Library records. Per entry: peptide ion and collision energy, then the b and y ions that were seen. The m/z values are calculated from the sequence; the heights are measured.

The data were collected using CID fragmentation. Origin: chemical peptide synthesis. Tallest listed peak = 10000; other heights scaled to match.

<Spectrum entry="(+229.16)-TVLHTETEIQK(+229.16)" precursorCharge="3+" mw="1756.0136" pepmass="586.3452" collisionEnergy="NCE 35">
<m_z>309.213 331.218 340.718 376.276 391.242 424.258 430.286 455.763 488.779 504.334 506.287 539.303 543.370 570.809 607.833 617.418 627.351 680.429 691.380 746.461 781.477 847.509 910.520 976.551 1077.599 1140.610</m_z>
<rel>200 100 1200 4199 1899 300 300 3301 700 10000 2900 200 1600 9199 200 5200 4500 1801 2500 1899 300 2400 300 500 300 100</rel>
<assignment>"y3^2+" "b1" "b4^2+" "y1" "b5^2+" "y5^2+" "b2" "b6^2+" "y6^2+" "y2" "b7^2+" "y7^2+" "b3" "b8^2+" "y8^2+" "y3" "b9^2+" "b4" "b10^2+" "y4" "b5" "y5" "b6" "y6" "y7" "b8"</assignment>
</Spectrum>

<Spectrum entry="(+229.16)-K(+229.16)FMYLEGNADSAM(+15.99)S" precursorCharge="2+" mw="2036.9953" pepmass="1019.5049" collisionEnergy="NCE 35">
<m_z>411.154 587.428 597.218 664.378 721.399 734.497 756.918 768.283 814.431 857.947 865.537 893.466 897.325 966.984 1010.410 1028.600 1141.684 1173.473 1270.727 1327.748 1441.791 1451.582 1512.828 1627.855 1714.887 1785.925</m_z>
<rel>100 800 100 400 2200 600 1700 400 10000 3201 1200 7002 300 4199 200 1100 1801 200 3000 400 900 100 800 600 300 400</rel>
<assignment>"y4" "b1" "y6" "b7^2+" "b8^2+" "b2" "b9^2+" "y8" "b10^2+" "b11^2+" "b3" "b12^2+" "y9" "b13^2+" "y10" "b4" "b5" "y11" "b6" "b7" "b8" "y13" "b9" "b10" "b11" "b12"</assignment>
</Spectrum>

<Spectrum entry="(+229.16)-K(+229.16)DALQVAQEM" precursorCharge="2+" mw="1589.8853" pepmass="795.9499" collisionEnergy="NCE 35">
<m_z>407.159 478.197 507.821 557.355 577.265 587.428 592.874 656.903 702.455 705.324 721.424 773.492 886.576 889.445 1014.635 1113.703 1184.740 1312.799</m_z>
<rel>200 100 3799 4299 100 300 4299 7500 2000 200 10000 500 700 200 1200 1200 1400 200</rel>
<assignment>"y3" "y4" "b5^2+" "b6^2+" "y5" "b1" "b7^2+" "b8^2+" "b2" "y6" "b9^2+" "b3" "b4" "y8" "b5" "b6" "b7" "b8"</assignment>
</Spectrum>

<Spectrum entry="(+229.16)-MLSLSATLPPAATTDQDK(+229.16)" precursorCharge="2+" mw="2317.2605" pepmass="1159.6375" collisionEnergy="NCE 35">
<m_z>361.211 376.276 474.295 561.327 619.361 674.411 734.388 743.901 761.443 832.480 835.436 933.528 936.484 1007.521 1046.612 1078.558 1175.611 1272.663 1385.747 1486.795 1557.832 1644.864 1699.914 1757.948 1844.980 1942.999</m_z>
<rel>100 400 300 500 800 600 200 200 800 1100 200 2600 300 300 2100 700 500 10000 800 700 300 400 200 100 100 200</rel>
<assignment>"b1" "y1" "b2" "b3" "y3" "b4" "y4" "y12^2+" "b5" "b6" "y5" "b7" "y6" "y7" "b8" "y8" "y9" "y10" "y11" "y12" "y13" "y14" "b15" "y15" "y16" "b17"</assignment>
</Spectrum>

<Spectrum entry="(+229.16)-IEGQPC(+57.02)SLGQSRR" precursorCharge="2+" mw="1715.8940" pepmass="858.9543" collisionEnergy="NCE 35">
<m_z>343.254 402.228 418.252 472.297 529.318 530.769 546.311 603.332 623.309 657.377 687.831 716.416 754.430 771.898 803.448 914.460 1001.492 1060.532 1114.576 1171.598 1188.590 1245.612 1299.656 1374.654 1386.688 1542.790</m_z>
<rel>1801 100 200 6299 1500 600 800 400 10000 5601 7500 700 300 8301 800 1000 800 1801 900 600 200 3999 1000 400 500 9800</rel>
<assignment>"b1" "y7^2+" "y3" "b2" "b3" "y9^2+" "y4" "y5" "y11^2+" "b4" "y12^2+" "y6" "b5" "b12^2+" "y7" "b6" "b7" "y9" "b8" "b9" "y10" "y11" "b10" "y12" "b11" "b12"</assignment>
</Spectrum>

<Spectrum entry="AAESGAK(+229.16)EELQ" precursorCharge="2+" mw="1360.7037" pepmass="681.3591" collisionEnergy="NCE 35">
<m_z>260.160 272.124 359.156 389.203 416.178 422.740 438.255 487.215 502.285 518.246 545.801 551.783 608.325 610.322 645.841 844.473 875.504 946.541 973.515 1003.562 1090.594 1102.558 1215.642</m_z>
<rel>1686 225 562 337 337 337 225 1349 899 1124 1910 2922 10000 2810 1349 3372 2247 899 1686 1461 674 3484 3147</rel>
<assignment>"y2" "b3" "b4" "y3" "b5" "b7^2+" "y5^2+" "b6" "y7^2+" "y4" "y8^2+" "b9^2+" "b10^2+" "y9^2+" "y10^2+" "b7" "y5" "y6" "b8" "y7" "y8" "b9" "b10"</assignment>
</Spectrum>

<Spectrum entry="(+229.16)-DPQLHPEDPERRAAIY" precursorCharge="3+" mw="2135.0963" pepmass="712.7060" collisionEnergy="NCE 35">
<m_z>345.197 375.224 410.729 439.746 459.256 488.272 523.777 545.786 570.308 581.291 593.341 610.307 629.817 658.833 683.393 694.338 727.363 749.442 772.389 783.905 820.451 847.934 878.484 896.460 917.504 921.476 975.537 978.018 1046.547 1090.564 1161.574 1316.659 1387.669</m_z>
<rel>3000 2300 300 100 100 9502 200 1500 800 1300 400 200 100 3501 2000 800 300 1000 200 400 2100 100 400 10000 100 100 1801 500 800 200 4199 200 200</rel>
<assignment>"b1" "y6^2+" "b5^2+" "y7^2+" "b6^2+" "y8^2+" "b7^2+" "y9^2+" "b3" "b8^2+" "y5" "y10^2+" "b9^2+" "y11^2+" "b4" "b10^2+" "y12^2+" "y6" "b11^2+" "y13^2+" "b5" "y14^2+" "y7" "y15^2+" "b6" "b14^2+" "y8" "b15^2+" "b7" "y9" "b8" "y11" "b10"</assignment>
</Spectrum>

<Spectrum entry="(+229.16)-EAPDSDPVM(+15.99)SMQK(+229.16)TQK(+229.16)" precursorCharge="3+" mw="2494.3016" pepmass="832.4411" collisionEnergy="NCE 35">
<m_z>359.213 430.250 605.382 642.330 654.889 844.389 927.497 1033.537 1069.055</m_z>
<rel>2000 2000 1000 3000 1000 10000 3000 3000 1000</rel>
<assignment>"b1" "b2" "y3" "b4" "y7^2+" "b6" "y12^2+" "y14^2+" "y15^2+"</assignment>
</Spectrum>

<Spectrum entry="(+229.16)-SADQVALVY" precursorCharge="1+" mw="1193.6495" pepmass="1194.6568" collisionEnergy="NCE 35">
<m_z>503.266 631.325 730.393 801.430 914.514 1013.583</m_z>
<rel>5698 3799 6201 10000 5000 4900</rel>
<assignment>"b3" "b4" "b5" "b6" "b7" "b8"</assignment>
</Spectrum>

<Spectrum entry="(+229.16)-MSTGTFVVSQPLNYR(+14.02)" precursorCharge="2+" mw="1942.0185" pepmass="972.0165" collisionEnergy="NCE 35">
<m_z>352.198 361.211 448.243 466.241 549.290 579.325 606.312 676.378 707.360 804.436 854.428 891.468 953.496 990.537 1052.565 1089.605 1139.597 1236.674 1267.655 1337.721 1364.708 1394.743 1477.792 1495.790 1582.822 1591.835 1754.898</m_z>
<rel>400 2200 1801 500 1801 200 1700 6899 4299 1899 7798 8799 10000 7100 9600 5298 3401 4500 6602 2000 200 4099 1200 2700 4800 800 1000</rel>
<assignment>"y2" "b1" "b2" "y3" "b3" "y4" "b4" "y5" "b5" "y6" "b6" "y7" "b7" "y8" "b8" "y9" "b9" "y10" "b10" "y11" "b11" "y12" "b12" "y13" "y14" "b13" "b14"</assignment>
</Spectrum>

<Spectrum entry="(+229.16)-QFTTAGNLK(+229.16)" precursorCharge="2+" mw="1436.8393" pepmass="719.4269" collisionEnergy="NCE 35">
<m_z>330.716 358.229 376.276 489.360 505.297 603.403 606.345 660.424 707.393 731.461 778.430 832.509 835.451 933.557 949.494 1062.578 1080.625</m_z>
<rel>2300 7598 5400 2700 4800 1801 4299 7402 2500 4700 3601 5898 1500 7300 3201 3701 10000</rel>
<assignment>"y4^2+" "b1" "y1" "y2" "b2" "y3" "b3" "y4" "b4" "y5" "b5" "y6" "b6" "y7" "b7" "b8" "y8"</assignment>
</Spectrum>

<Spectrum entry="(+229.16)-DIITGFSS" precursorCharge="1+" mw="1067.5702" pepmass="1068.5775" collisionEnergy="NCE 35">
<m_z>345.197 458.281 571.365 672.413 729.434 876.503 963.535</m_z>
<rel>3201 4399 6201 3601 5498 10000 6499</rel>
<assignment>"b1" "b2" "b3" "b4" "b5" "b6" "b7"</assignment>
</Spectrum>

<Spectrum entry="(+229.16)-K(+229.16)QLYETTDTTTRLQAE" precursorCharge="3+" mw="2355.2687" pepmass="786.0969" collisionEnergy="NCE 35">
<m_z>294.218 358.247 359.198 414.789 460.240 496.321 560.842 587.428 611.366 616.341 618.807 661.890 683.328 715.487 717.389 719.403 764.860 769.927 818.437 820.451 821.402 828.571 870.975 919.484 949.025 991.634 1005.567 1034.511 1069.597 1105.115 1120.677 1135.559 1221.724 1236.607 1365.649 1437.799 1528.713 1641.797</m_z>
<rel>300 1500 200 2500 200 1700 5400 400 2100 400 300 1000 200 400 800 10000 400 700 900 800 200 300 300 4299 1000 900 800 1500 1500 300 500 1400 200 1600 700 100 600 200</rel>
<assignment>"b1^2+" "b2^2+" "y6^2+" "b3^2+" "y4" "b4^2+" "b5^2+" "b1" "b6^2+" "y5" "y11^2+" "b7^2+" "y12^2+" "b2" "y6" "b8^2+" "y13^2+" "b9^2+" "y7" "b10^2+" "y14^2+" "b3" "b11^2+" "y8" "b12^2+" "b4" "b13^2+" "y9" "b14^2+" "b15^2+" "b5" "y10" "b6" "y11" "y12" "b8" "y13" "y14"</assignment>
</Spectrum>